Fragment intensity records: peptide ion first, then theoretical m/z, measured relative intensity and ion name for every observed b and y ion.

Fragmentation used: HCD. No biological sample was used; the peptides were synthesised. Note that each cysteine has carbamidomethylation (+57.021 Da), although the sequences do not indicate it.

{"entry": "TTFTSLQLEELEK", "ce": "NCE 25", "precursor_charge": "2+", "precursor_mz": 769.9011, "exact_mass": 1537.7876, "peaks": [[147.113, 1571, "y1"], [203.103, 4526, "b2"], [276.155, 1649, "y2"], [350.171, 1520, "b3"], [389.239, 1328, "y3"], [451.219, 1911, "b4"], [501.279, 337, "y8^2"], [518.282, 2810, "y4"], [538.251, 546, "b5"], [595.319, 474, "y10^2"], [647.325, 3947, "y5"], [651.335, 662, "b6"], [668.853, 4013, "y11^2"], [719.377, 411, "y12^2"], [760.409, 6088, "y6"], [779.393, 469, "b7"], [888.467, 7299, "y7"], [892.477, 553, "b8"], [1001.551, 5917, "y8"], [1021.520, 502, "b9"], [1088.583, 9447, "y9"], [1150.563, 601, "b10"], [1189.631, 9999, "y10"], [1263.647, 302, "b11"], [1336.699, 6015, "y11"], [1392.689, 248, "b12"]]}

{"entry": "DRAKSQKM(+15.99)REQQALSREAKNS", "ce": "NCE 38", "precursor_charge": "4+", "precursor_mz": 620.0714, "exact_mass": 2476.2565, "peaks": [[106.050, 1841, "y1"], [220.093, 3198, "y2"], [272.135, 809, "b2"], [407.730, 751, "b7^2"], [458.902, 953, "b11^3"], [471.267, 880, "b4"], [501.588, 1708, "b12^3"], [525.267, 2273, "b13^3"], [562.962, 744, "b14^3"], [616.323, 3100, "y11^2"], [687.020, 868, "b17^3"], [710.699, 763, "b18^3"], [753.398, 9999, "b19^3"], [787.397, 778, "b13^2"], [791.401, 2666, "y7"], [791.412, 2666, "b20^3"], [887.455, 696, "b15^2"], [975.522, 754, "y9"]]}

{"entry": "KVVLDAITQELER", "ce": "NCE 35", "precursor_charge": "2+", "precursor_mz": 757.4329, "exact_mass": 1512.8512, "peaks": [[175.119, 3725, "y1"], [228.171, 2377, "b2"], [304.162, 635, "y2"], [327.239, 3414, "b3"], [417.246, 1672, "y3"], [440.323, 1633, "b4"], [546.288, 906, "y4"], [555.350, 930, "b5"], [626.387, 783, "b6"], [674.347, 1208, "y5"], [739.471, 517, "b7"], [775.394, 6146, "y6"], [888.479, 3660, "y7"], [959.516, 8511, "y8"], [1074.543, 9999, "y9"], [1097.620, 122, "b10"], [1187.627, 8810, "y10"], [1286.695, 8228, "y11"], [1385.763, 1675, "y12"]]}

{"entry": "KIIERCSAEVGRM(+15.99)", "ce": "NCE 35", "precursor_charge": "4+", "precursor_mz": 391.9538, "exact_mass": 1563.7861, "peaks": [[166.053, 1786, "y1"], [190.092, 298, "y3^2"], [239.626, 790, "y4^2"], [242.186, 493, "b2"], [320.711, 158, "b5^2"], [322.154, 543, "y2"], [355.270, 209, "b3"], [361.167, 680, "y9^3"], [379.176, 9999, "y3"], [400.726, 687, "b6^2"], [444.242, 1560, "b7^2"], [478.244, 3840, "y4"], [479.761, 2264, "b8^2"], [544.282, 1795, "b9^2"], [607.287, 768, "y5"]]}

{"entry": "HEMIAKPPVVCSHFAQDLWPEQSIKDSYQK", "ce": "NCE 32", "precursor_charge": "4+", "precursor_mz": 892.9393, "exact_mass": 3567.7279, "peaks": [[147.113, 2215, "y1"], [267.109, 8378, "b2"], [275.171, 770, "y2"], [398.149, 4443, "b3"], [404.213, 1075, "b7^2"], [502.273, 695, "b9^2"], [511.233, 3764, "b4"], [525.267, 1837, "y4"], [545.271, 816, "b14^3"], [548.785, 840, "y9^2"], [551.807, 637, "b10^2"], [582.270, 4375, "b5"], [613.307, 810, "y10^2"], [640.294, 2016, "y5"], [649.978, 7489, "b17^3"], [661.833, 8031, "y11^2"], [710.365, 3808, "b6"], [743.868, 1606, "b13^2"], [754.873, 901, "y12^2"], [768.389, 1850, "y6"], [807.418, 893, "b7"], [817.403, 1255, "b14^2"], [852.921, 2068, "b15^2"], [881.473, 1037, "y7"], [968.505, 3325, "y8"], [974.464, 6161, "b17^2"], [1031.006, 3933, "b18^2"], [1096.563, 2035, "y9"], [1101.549, 1769, "y28^3"], [1110.540, 2158, "y18^2"], [1124.046, 1802, "b19^2"], [1225.606, 1528, "y10"], [1322.659, 9999, "y11"]]}

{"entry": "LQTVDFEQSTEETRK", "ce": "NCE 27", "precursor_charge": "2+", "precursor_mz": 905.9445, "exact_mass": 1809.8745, "peaks": [[147.113, 256, "y1"], [242.150, 7734, "b2"], [303.214, 764, "y2"], [343.198, 3554, "b3"], [404.262, 1749, "y3"], [442.266, 732, "b4"], [533.304, 1582, "y4"], [557.293, 2373, "b5"], [627.802, 792, "y10^2"], [662.347, 1148, "y5"], [685.315, 1127, "y11^2"], [704.361, 565, "b6"], [734.849, 2685, "y12^2"], [763.394, 1649, "y6"], [785.373, 9999, "y13^2"], [832.892, 1039, "b14^2"], [833.404, 1587, "b7"], [849.402, 2688, "y14^2"], [850.427, 4348, "y7"], [961.463, 911, "b8"], [978.485, 3918, "y8"], [1048.495, 187, "b9"], [1107.528, 3991, "y9"], [1254.596, 5659, "y10"], [1369.623, 6157, "y11"], [1468.691, 1490, "y12"], [1569.739, 3259, "y13"]]}

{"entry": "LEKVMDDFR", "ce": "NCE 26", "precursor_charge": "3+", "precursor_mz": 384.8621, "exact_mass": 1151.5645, "peaks": [[175.119, 3376, "y1"], [243.134, 698, "b2"], [322.187, 9999, "y2"], [371.229, 180, "b3"], [437.214, 2666, "y3"], [455.726, 2978, "y7^2"], [470.297, 629, "b4"], [520.247, 2341, "y8^2"], [552.241, 4572, "y4"], [683.282, 7035, "y5"], [782.350, 8402, "y6"]]}

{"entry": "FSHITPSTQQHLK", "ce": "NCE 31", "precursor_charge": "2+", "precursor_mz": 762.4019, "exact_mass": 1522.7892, "peaks": [[147.113, 1406, "y1"], [372.167, 9999, "b3"], [485.251, 2810, "b4"], [525.314, 923, "y4"], [586.298, 2066, "b5"], [632.807, 1200, "b11^2"], [645.352, 1667, "y11^2"], [689.349, 1251, "b12^2"], [938.505, 8481, "y8"], [1039.553, 8466, "y9"], [1152.637, 2663, "y10"]]}

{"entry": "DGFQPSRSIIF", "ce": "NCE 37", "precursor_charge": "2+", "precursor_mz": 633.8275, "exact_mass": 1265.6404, "peaks": [[166.086, 2245, "y1"], [173.056, 455, "b2"], [279.170, 923, "y2"], [320.124, 1654, "b3"], [394.688, 87, "b7^2"], [438.204, 145, "b8^2"], [448.183, 242, "b4"], [635.388, 161, "y5"], [722.420, 446, "y6"], [788.369, 468, "b7"], [819.472, 9999, "y7"], [875.401, 1799, "b8"], [947.531, 894, "y8"], [988.485, 1628, "b9"], [1101.569, 255, "b10"]]}